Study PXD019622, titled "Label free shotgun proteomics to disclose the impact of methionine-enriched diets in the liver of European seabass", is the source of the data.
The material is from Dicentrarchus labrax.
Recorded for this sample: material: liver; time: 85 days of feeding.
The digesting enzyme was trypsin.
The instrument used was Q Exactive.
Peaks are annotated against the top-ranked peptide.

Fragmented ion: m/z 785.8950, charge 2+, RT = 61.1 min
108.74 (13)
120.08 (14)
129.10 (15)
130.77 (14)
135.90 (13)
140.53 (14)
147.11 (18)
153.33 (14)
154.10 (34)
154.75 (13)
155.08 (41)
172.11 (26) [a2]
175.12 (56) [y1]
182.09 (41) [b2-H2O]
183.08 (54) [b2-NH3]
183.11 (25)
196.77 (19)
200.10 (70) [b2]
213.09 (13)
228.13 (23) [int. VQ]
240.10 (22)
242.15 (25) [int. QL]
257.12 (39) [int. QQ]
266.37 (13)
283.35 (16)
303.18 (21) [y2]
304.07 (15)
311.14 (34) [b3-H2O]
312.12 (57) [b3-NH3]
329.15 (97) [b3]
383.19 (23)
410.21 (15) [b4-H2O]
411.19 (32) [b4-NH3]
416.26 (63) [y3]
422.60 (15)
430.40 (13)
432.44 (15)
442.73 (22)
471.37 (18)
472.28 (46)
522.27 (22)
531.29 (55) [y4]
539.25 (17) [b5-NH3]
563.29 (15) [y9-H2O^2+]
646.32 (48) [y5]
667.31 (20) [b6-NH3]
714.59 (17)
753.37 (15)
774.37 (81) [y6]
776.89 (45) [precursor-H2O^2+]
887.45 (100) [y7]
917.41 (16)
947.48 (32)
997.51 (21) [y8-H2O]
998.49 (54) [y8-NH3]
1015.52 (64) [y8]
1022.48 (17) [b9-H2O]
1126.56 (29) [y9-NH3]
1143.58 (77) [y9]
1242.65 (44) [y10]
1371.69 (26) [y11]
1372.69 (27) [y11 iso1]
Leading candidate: QAEVQQLQDDIQR
Reliability: almost certain
Theoretical neutral mass: 1569.7747 Da
Precursor mass error: +0.5 ppm
Intensity explained: 71%
Bond coverage: 11 of 12
Measured neutral mass: 1569.775 Da
Order not shown by the fragments: Q1-A2